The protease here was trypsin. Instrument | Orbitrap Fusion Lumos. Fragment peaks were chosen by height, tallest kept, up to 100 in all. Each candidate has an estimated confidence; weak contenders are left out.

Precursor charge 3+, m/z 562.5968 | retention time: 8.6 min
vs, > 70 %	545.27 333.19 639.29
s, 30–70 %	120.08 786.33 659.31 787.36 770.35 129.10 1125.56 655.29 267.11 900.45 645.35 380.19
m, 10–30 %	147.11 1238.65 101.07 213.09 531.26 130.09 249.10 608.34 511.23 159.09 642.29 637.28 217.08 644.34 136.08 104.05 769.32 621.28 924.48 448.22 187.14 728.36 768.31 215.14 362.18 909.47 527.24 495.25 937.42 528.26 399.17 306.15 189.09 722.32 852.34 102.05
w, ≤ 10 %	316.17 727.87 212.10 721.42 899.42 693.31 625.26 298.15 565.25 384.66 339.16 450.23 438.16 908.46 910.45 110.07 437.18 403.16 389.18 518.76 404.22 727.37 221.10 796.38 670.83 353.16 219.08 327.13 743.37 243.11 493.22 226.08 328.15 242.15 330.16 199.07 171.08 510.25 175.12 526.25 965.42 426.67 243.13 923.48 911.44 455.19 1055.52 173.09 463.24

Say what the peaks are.
immonium Q: 101.07
a(1)+: 102.05
immonium M: 104.05
immonium H: 110.07
y(1)-H2O+: 129.10
y(1)-NH3+: 130.09
y(1)+: 147.11
immonium W: 159.09
internal-NP: 212.10
internal-PD: 213.09
internal-LQ: 242.15
internal-QN: 243.11
b(2)-H2O+: 249.10
b(2)+: 267.11
y(2)-NH3+: 316.17
internal-NPD: 327.13
y(5)++: 330.16
y(2)+: 333.19
b(3)-H2O+: 362.18
b(3)+: 380.19
b(6)-H2O++: 384.66
internal-QM[Oxidation]L: 389.18
internal-PDW: 399.17
y(3)+: 448.22
internal-QNPD: 455.19
b(4)-H2O+: 493.22
internal-HIMQ: 510.25
b(4)+: 511.23
y(4)+: 545.27
b(5)-H2O+: 621.28
b(5)+: 639.29
y(5)-NH3+: 642.29
y(5)+: 659.31
b(6)-H2O+: 768.31
b(12)++: 770.35
b(6)+: 786.33
b(7)+: 899.42
y(7)+: 900.45

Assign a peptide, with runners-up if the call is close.
EHIMQM[Oxidation]LQNPDWK
Probability correct: 85%
Not ruled out: EHIM[Oxidation]QMLQNPDWK (confidence 10%)

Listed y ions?
y1, y2, y3, y4, y5 and y7.

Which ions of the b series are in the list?
b2, b3, b4, b5, b6, b7 and b12.